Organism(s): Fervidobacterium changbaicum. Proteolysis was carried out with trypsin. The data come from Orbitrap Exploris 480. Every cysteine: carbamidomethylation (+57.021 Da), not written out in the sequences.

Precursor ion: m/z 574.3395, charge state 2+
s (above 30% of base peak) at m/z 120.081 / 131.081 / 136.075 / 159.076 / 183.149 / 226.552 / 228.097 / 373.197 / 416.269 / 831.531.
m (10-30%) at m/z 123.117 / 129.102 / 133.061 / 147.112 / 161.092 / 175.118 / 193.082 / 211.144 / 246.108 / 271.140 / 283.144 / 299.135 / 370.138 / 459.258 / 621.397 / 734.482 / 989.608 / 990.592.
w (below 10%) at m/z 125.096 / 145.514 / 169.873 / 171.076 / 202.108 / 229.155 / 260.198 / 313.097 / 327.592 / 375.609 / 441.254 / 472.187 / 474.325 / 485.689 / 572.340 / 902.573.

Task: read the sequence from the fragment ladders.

The precursor appears at m/z 574.3395 with charge 2+; its neutral mass is 1146.664 Da.

y-ion ladder, read starting at the C-terminus, from H2O plus a proton (19.018):
y1 147.112: +128.094 = K
y2 260.198: +113.086 = L/I
y4 474.325: +214.127 = a gap (could be L/I + T, in either order)
y5 621.397: +147.072 = F
y6 734.482: +113.085 = L/I
y7 831.531: +97.049 = P
y8 902.573: +71.042 = A
y9 989.608: +87.035 = S
Last y ion to whole peptide (MH+): 158.06 = a gap (could be A + S, or G + T, in either order)

b series, read from the N-terminus, beginning at a proton (1.007):
b2 159.076: +158.069 = a gap (could be A + S, or G + T, in either order)
b3 246.108: +87.032 = S

These steps get as far as (158.069 Da)SAPLF(214.127 Da)LK, leaving the gaps open. L = Leu or Ile.

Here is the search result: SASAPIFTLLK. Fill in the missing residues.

158.069: SA, 158.069 by calculation
214.127: TL, 214.132 by calculation
The peptide's calculated mass is 1146.665 Da.

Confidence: firm
Fragment ions: 120.081 immonium F | 129.102 y1-H2O | 131.081 a2 | 147.112 y1 | 159.076 b2 | 183.149 int(PI-CO) | 211.144 int(PI) | 228.097 b3-H2O | 246.108 b3 | 260.198 y2 | 299.135 b4-H2O | 416.269 y7++ | 459.258 int(PIFT) | 474.325 y4 | 572.340 int(PIFTL) | 621.397 y5 | 734.482 y6 | 831.531 y7 | 902.573 y8 | 989.608 y9